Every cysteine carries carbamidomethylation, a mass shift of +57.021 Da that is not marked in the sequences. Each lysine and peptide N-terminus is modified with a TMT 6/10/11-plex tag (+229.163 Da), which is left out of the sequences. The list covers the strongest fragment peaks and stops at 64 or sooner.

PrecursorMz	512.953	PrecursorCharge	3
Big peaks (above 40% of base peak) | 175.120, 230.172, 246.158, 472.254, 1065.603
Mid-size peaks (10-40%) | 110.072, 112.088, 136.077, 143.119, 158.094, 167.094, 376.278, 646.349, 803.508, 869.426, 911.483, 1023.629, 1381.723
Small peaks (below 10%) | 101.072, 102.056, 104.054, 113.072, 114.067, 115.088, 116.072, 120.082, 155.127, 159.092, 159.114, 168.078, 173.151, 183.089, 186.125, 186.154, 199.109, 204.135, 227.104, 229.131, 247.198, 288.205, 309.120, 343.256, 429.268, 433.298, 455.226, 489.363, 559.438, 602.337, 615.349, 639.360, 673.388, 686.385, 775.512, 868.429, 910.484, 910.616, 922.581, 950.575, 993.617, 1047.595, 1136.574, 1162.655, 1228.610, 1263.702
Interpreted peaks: 175.120 (y1), 246.158 (y2), 472.254 (y4), 803.508 (b3), 950.575 (b4), 1065.603 (b5), 1162.655 (b6), 646.349 (b7++), 158.094 (y1-NH3), 229.131 (y2-NH3), 455.226 (y4-NH3), 1047.595 (b5-H2O), 559.438 (a1), 775.512 (a3), 922.581 (a4), 199.109 (PE-CO internal), 227.104 (PE internal), 102.056 (E immonium), 112.088 (R-NH3 immonium), 120.082 (F immonium), 230.172 (whole tag)
Peptide: KSEFDPEAR
Confidence in the match: 99%
Mods: only the fixed ones
Elemental formula: C62[13C]8H111N15[15N]2O21
Theoretical neutral mass: 1535.8350 Da
Bond coverage: 6 of 8
Organism: Cupriavidus necator
Measured neutral mass: 1535.837 Da
Residues whose order the peaks leave open: K1-E3

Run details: The sample analysed here came from Cupriavidus necator H16. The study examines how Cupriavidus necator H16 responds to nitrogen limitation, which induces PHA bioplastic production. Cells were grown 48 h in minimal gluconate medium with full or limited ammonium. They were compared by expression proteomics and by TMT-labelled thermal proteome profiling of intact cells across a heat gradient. Experimental condition: strain: H16; material: cells. Digest: trypsin. MS used: Q Exactive. Charge deconvolution was applied to those fragments whose charge was readable.